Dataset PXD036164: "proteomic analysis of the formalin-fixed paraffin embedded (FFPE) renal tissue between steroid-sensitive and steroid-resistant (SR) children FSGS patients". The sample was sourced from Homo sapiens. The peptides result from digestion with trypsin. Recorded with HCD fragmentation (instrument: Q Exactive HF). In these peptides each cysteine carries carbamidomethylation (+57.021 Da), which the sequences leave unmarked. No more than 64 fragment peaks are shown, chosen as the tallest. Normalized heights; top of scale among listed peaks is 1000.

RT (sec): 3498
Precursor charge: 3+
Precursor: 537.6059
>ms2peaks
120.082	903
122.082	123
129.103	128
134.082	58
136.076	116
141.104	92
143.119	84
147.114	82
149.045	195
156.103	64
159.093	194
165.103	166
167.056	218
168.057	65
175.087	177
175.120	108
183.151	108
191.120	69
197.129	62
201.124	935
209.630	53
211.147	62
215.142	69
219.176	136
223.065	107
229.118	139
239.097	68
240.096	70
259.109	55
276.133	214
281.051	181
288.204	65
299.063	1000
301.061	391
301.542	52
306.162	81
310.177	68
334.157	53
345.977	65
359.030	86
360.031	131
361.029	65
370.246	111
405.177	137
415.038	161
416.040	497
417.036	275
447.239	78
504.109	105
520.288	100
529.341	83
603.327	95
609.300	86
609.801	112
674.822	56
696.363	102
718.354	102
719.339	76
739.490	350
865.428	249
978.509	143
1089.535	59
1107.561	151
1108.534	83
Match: DIFQEIFDK[Formyl]HYK (probable, 90%)
PTMs: formylation on K9; Chemical formula: C76H107N17O22; Calculated mass: 1609.7777 Da; Mass error: +11.3 ppm; Source protein: Isocitrate dehydrogenase [NADP], mitochondrial (IDH2, P48735); Residues: 264-275; Species: Homo sapiens
Annotation: y1 at 147.11, y2 at 310.18, y3 at 447.24, y4 at 603.33, y5 at 718.35, y6 at 865.43, y7 at 978.51, y8 at 1107.56, b2 at 229.12, y1-H2O at 129.10, y8-H2O at 1089.54, y9-H2O++ at 609.30, y9-NH3++ at 609.80, a2 at 201.12, int. FQE at 405.18, Imm-F at 120.08, Imm-Y at 136.08